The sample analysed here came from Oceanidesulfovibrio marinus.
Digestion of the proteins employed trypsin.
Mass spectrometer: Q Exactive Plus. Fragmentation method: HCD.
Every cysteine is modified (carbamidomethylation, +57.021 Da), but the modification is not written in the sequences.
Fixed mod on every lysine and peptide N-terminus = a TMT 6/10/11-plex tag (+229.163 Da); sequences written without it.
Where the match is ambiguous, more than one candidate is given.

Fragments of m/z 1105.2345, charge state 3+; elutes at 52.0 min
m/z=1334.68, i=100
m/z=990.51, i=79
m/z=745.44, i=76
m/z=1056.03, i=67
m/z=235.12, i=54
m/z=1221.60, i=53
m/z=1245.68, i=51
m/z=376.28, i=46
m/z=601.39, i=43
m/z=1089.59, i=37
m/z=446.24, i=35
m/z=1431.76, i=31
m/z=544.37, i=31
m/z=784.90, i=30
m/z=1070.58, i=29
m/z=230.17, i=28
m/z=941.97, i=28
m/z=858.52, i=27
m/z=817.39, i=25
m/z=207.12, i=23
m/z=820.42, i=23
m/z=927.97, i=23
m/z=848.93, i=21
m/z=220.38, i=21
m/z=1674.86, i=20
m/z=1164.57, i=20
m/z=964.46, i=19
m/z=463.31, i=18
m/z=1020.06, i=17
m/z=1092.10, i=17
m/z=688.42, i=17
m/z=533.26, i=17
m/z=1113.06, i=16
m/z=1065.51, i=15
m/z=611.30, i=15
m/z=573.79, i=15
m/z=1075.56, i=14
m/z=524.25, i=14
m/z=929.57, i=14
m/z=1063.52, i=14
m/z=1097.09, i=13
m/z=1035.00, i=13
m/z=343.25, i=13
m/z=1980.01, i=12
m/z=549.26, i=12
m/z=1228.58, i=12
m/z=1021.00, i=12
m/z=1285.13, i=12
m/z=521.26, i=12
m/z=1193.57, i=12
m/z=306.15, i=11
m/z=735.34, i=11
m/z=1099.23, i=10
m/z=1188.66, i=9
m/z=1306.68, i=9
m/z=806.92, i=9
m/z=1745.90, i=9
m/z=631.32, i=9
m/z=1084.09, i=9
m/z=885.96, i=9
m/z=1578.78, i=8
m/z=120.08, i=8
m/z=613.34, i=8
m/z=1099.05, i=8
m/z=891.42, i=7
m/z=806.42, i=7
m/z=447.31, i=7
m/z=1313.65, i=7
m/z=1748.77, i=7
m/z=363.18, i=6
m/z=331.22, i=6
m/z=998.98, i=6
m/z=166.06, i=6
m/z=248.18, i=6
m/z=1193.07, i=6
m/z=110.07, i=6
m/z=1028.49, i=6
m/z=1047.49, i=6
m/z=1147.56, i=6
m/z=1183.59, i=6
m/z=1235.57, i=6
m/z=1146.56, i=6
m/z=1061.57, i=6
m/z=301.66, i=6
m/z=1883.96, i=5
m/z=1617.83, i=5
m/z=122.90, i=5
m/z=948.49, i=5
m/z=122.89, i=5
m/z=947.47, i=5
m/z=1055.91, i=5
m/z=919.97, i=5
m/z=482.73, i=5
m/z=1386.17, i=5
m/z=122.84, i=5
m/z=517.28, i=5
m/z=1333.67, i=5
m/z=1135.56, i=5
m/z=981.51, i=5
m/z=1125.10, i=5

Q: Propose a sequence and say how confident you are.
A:
1. TDANGEFTVGIPHAGWWGVCALGSGPAK 99%

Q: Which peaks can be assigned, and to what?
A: 110.07: immonium H, 120.08: immonium F, 207.12: int PH-CO, 230.17: whole tag, 235.12: int PH, 306.15: int PHA, 331.22: b1, 363.18: int PHAG, 376.28: y1, 446.24: b2, 447.31: y2, 517.28: b3, 544.37: y3, 549.26: int PHAGW, 601.39: y4, 631.32: b4, 688.42: y5, 735.34: int PHAGWW, 745.44: y6, 784.90: b13++, 817.39: b6, 820.42: b14++, 848.93: b15++, 858.52: y7, 929.57: y8, 941.97: b16++, 964.46: b7, 981.51: y17-H2O++, 990.51: y17++, 1035.00: b17++, 1047.49: b8-H2O, 1063.52: b18++, 1065.51: b8, 1075.56: y19++, 1089.59: y9, 1099.23: prec-H2O+++, 1113.06: b19++, 1125.10: y20++, 1146.56: b9-H2O, 1147.56: b9-H2O isotope, 1164.57: b9, 1188.66: y10, 1193.07: b20++, 1193.57: b20++ isotope, 1221.60: b10, 1228.58: b21++, 1245.68: y11, 1285.13: b22++, 1306.68: a11, 1313.65: b23++, 1333.67: y24-NH3++, 1334.68: b11, 1431.76: y12, 1617.83: y13, 1674.86: y14, 1745.90: y15, 1980.01: y17

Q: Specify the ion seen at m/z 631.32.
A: The peak at m/z 631.32 belongs to b4, i.e. the first 4 residues (TDAN), charge 1+.

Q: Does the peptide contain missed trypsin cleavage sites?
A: No missed sites.